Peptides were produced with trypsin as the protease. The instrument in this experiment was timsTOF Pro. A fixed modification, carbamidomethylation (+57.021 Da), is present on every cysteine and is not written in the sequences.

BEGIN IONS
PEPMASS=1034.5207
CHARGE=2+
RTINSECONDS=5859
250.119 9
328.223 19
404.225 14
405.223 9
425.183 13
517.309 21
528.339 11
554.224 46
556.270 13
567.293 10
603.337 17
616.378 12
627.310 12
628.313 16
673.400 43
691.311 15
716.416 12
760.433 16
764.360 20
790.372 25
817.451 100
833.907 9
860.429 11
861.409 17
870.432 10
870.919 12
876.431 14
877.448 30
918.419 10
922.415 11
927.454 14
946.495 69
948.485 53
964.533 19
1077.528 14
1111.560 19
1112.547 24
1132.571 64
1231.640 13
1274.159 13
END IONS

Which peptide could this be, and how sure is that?
TILLSCDDWFTIDDLLK
Match confidence: confident

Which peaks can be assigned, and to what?
m/z 603.337: y5
m/z 716.416: y6
m/z 817.451: y7
m/z 964.533: y8
m/z 870.919: y14(2+)
m/z 927.454: y15(2+)
m/z 328.223: b3
m/z 528.339: b5
m/z 918.419: b8
m/z 567.293: y9-NH3(2+)

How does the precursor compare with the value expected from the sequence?
That is an error of +1.6 ppm, since the calculated m/z is 1034.5190.